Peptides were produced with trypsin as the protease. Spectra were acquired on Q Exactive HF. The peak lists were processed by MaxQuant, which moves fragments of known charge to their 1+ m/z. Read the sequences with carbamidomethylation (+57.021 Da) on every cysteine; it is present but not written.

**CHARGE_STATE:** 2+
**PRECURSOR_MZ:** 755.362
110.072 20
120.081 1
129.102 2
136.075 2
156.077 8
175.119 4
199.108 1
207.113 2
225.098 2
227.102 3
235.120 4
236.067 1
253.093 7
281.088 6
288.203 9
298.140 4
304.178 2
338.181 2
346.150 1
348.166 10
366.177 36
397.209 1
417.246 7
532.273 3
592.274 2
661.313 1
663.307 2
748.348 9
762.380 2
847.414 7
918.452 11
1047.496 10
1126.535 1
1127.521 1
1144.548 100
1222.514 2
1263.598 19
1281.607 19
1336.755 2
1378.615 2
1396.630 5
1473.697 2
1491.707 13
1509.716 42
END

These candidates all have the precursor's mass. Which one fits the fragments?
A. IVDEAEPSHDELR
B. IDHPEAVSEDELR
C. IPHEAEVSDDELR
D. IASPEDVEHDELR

B, i.e. IDHPEAVSEDELR. The matched b and y ions number 6 for A, 17 for B, 6 for C and 7 for D.

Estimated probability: 99%
Explained peaks:
110.072 Imm-H
175.119 y1
199.108 int. PE-CO
225.098 int. DH-CO
227.102 int. PE
235.120 int. HP
253.093 int. DH
288.203 y2
298.140 int. PEA
338.181 a3
348.166 b3-H2O
366.177 b3
397.209 int. PEAV
417.246 y3
532.273 y4
592.274 b5
661.313 y5
663.307 b6
748.348 y6
762.380 b7
847.414 y7
918.452 y8
1047.496 y9
1126.535 y10-H2O
1127.521 y10-NH3
1144.548 y10
1222.514 b11
1263.598 y11-H2O
1281.607 y11
1378.615 y12-H2O
1396.630 y12
1509.716 prec